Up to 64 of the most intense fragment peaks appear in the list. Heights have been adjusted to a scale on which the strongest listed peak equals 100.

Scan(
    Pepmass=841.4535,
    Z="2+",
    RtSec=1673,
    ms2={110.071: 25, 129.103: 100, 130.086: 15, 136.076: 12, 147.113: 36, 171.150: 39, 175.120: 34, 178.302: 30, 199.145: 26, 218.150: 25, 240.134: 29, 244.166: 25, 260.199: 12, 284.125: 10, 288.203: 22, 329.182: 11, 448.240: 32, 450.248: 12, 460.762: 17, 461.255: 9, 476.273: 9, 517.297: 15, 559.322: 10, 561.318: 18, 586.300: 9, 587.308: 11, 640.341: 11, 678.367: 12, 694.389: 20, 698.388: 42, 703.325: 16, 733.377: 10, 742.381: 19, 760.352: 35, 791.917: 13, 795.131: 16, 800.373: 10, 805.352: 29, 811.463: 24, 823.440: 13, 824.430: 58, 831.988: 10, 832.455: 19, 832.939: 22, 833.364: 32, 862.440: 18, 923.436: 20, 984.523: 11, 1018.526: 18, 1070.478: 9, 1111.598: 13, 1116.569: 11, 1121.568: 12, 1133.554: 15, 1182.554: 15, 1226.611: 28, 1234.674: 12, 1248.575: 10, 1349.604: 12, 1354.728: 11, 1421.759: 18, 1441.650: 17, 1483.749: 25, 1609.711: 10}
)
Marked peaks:
110.071 → H immonium
129.103 → y1-H2O
130.086 → y1-NH3
147.113 → y1
171.150 → a2
199.145 → b2
218.150 → y2
329.182 → y3-H2O
448.240 → y4
561.318 → y5
698.388 → y6
733.377 → y12-H2O²⁺
742.381 → y12²⁺
791.917 → y13²⁺
811.463 → y7
832.455 → precursor-H2O²⁺
832.939 → precursor-NH3²⁺
984.523 → b8
1111.598 → y9
1121.568 → b9
1226.611 → y10
1234.674 → b10
1354.728 → y11
1483.749 → y12
Shortlist: {"VVEKDNWIHITEAK": 0.99}
Chemical formula: C76H120N20O23
Monoisotopic mass: 1680.8835 Da
Backbone bonds with an ion: 11 of 13
Protein's organism: Homo sapiens
Measured neutral mass: 1680.892 Da

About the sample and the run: This one is from Homo sapiens. FLAG-tagged insulin receptor expressed in HepG2 cells, anti-FLAG magnetic bead pulldown, on-bead trypsin digestion; data-dependent LC-MS/MS on Orbitrap Fusion Lumos with HCD, compared against synthetic standard peptides. Sample details: strain: HepG2; material: cells; genotype: ectopic expression of FLAG-tagged insulin receptor; extract: anti-FLAG immunoprecipitation of insulin receptor, on-bead trypsin digest. Protease: trypsin. Spectra were recorded on Orbitrap Fusion Lumos using HCD fragmentation.